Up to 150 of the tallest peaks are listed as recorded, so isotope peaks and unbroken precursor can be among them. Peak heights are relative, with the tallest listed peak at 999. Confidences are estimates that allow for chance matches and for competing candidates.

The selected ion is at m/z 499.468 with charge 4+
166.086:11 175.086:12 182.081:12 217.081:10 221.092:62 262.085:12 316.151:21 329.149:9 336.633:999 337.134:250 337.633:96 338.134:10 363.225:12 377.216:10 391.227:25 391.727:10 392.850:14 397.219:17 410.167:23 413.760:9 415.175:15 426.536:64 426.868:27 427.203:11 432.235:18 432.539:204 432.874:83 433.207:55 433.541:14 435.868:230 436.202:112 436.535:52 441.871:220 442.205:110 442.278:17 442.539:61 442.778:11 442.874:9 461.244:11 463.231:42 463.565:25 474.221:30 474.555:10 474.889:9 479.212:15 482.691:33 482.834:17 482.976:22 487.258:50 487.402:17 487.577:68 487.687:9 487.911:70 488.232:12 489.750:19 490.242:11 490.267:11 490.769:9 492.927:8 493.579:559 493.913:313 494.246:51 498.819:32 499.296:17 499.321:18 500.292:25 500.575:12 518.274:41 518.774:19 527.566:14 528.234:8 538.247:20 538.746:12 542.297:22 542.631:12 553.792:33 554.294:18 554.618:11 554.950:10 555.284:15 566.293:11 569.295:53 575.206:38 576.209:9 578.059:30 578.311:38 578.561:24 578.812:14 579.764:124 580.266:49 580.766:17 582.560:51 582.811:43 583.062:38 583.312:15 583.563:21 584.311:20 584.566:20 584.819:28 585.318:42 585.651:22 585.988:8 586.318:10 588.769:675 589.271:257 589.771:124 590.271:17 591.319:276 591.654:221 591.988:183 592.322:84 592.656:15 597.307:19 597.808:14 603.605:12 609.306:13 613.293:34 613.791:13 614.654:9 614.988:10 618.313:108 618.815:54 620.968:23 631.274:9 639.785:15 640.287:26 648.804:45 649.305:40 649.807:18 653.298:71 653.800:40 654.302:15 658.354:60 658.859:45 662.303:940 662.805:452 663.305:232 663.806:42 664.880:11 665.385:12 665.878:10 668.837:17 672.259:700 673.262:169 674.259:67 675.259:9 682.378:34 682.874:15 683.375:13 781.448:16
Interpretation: DAGM[Oxidation]KRADVDTFPC[Carbamidomethyl]C[Carbamidomethyl]VH (confidence 0.90)
Cleavages seen: 6 of 16
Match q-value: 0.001
Species: Chlamydomonas reinhardtii
Residues whose order the peaks leave open: D1-A2, G3-D10, C15-H17
Labelled peaks: 217.081 [DT internal] | 316.151 [VDT internal] | 336.633 [y5^2+] | 337.134 [y5^2+ iso1] | 337.633 [y5^2+ iso2] | 338.134 [y5^2+ iso3] | 392.850 [b11^3+] | 410.167 [y6^2+] | 415.175 [y3] | 441.871 [b12^3+] | 442.205 [b12^3+ iso1] | 442.539 [b12^3+ iso2] | 442.874 [b12^3+ iso3] | 474.221 [b13^3+] | 474.555 [b13^3+ iso1] | 474.889 [b13^3+ iso2] | 527.566 [b14^3+] | 538.247 [b10^2+] | 538.746 [b10^2+ iso1] | 575.206 [y4] | 576.209 [y4 iso1] | 579.764 [b11-H2O^2+] | 580.266 [b11-H2O^2+ iso1] | 580.766 [b11-H2O^2+ iso2] | 588.769 [b11^2+] | 589.271 [b11^2+ iso1] | 589.771 [b11^2+ iso2] | 590.271 [b11^2+ iso3] | 603.605 [y15^3+] | 653.298 [b12-H2O^2+] | 653.800 [b12-H2O^2+ iso1] | 654.302 [b12-H2O^2+ iso2] | 662.303 [b12^2+] | 662.805 [b12^2+ iso1] | 663.305 [b12^2+ iso2] | 663.806 [b12^2+ iso3] | 672.259 [y5] | 673.262 [y5 iso1]

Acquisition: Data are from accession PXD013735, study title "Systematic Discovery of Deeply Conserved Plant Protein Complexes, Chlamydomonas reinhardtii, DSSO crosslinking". Material from Chlamydomonas reinhardtii was analysed. Sample details: run type: fraction series; strain: UTEX 90; material: whole-cell native extract; treatment: DSSO crosslinking (0.5 mM, 1 hour); extract: size exclusion chromatography fraction of native extract; fraction: SEC fraction 6. Protease for the digest: chymotrypsin. Acquired on Orbitrap Fusion Lumos with CID.